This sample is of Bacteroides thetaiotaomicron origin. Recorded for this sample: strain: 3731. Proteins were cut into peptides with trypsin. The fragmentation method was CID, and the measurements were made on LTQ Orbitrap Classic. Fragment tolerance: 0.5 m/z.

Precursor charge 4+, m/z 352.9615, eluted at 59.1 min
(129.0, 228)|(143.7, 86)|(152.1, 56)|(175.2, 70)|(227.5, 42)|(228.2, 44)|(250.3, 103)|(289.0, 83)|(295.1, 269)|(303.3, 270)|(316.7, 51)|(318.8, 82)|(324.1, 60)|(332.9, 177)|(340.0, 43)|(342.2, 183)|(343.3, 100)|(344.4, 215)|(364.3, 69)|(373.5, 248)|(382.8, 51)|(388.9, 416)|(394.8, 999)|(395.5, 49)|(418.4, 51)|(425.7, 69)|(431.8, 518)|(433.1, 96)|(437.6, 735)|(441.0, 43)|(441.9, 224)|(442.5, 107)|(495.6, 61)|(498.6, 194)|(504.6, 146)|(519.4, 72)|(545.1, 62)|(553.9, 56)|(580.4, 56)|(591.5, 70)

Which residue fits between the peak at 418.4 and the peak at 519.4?
Here the gap is 101.0, a match for threonine (T) with its residue mass of 101.0.

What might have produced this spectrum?
- VKDALHLLTDKR: confident

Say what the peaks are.
y_1 at 175.2; b_2 at 228.2; y_7³⁺ at 295.1; y_2 at 303.3; b_6²⁺ or y_8³⁺ at 332.9; y_6²⁺ at 373.5; y_10³⁺ at 394.8; y_3 at 418.4; y_11³⁺ at 437.6; y_7²⁺ at 441.9; y_8²⁺ at 498.6; y_4 at 519.4; b_10²⁺ at 553.9; y_10²⁺ at 591.5

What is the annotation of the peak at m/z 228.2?
m/z 228.2 corresponds to b_2, i.e. the first 2 residues (VK), charge 1+.